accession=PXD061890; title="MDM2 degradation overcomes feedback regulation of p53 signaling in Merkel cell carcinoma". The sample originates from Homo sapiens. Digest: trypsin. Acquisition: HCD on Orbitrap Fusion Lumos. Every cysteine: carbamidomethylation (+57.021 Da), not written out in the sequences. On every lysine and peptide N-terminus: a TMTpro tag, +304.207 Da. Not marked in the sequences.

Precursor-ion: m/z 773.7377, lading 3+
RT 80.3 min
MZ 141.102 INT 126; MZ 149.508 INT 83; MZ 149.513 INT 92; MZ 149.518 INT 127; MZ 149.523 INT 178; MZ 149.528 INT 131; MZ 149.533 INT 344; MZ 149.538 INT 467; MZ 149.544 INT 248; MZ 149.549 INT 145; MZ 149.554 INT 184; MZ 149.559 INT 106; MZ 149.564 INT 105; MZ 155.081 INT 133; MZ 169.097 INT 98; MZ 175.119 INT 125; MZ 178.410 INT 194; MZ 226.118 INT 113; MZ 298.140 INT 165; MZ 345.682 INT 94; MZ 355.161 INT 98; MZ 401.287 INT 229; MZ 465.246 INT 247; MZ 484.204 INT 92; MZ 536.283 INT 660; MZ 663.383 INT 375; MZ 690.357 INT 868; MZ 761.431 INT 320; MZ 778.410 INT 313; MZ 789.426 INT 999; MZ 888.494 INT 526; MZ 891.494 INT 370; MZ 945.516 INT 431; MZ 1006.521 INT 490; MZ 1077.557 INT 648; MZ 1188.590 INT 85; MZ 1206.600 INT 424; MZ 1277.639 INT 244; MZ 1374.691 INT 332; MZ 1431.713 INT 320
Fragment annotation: 175.119 y1 +R, 401.287 y3 +II, 663.383 y5 +FD, 778.410 y6 +D, 891.494 y7 +I, 1006.521 y8 +D, 1077.557 y9 +A, 1206.600 y10 +E, 1277.639 y11 +A, 1374.691 y12 +P, 1431.713 y13 +G, 465.246 b1 +C, 536.283 b2 +A, 690.357 b4 +PG, 789.426 b5 +V, 888.494 b6 +V, 945.516 b7 +G, 1188.590 y10-H2O, 761.431 a5, 141.102 int AP-CO, 155.081 int PG, 169.097 int AP, 226.118 int APG, 298.140 int PAE, 355.161 int GPAE, 484.204 int PAEAD
ID: CAPGVVGPAEADIDFDIIR (99%)
PTMs: only the fixed ones
Chemical formula: C96[13C]7H164N24[15N]2O32S
Monoisotopic mass: 2318.1901 Da
Error: +0.5 ppm
Backbone bonds with an ion: 15 of 18
From protein: Filamin-A (FLNA, P21333)
Organism: Homo sapiens
Precursor neutral mass: 2318.191 Da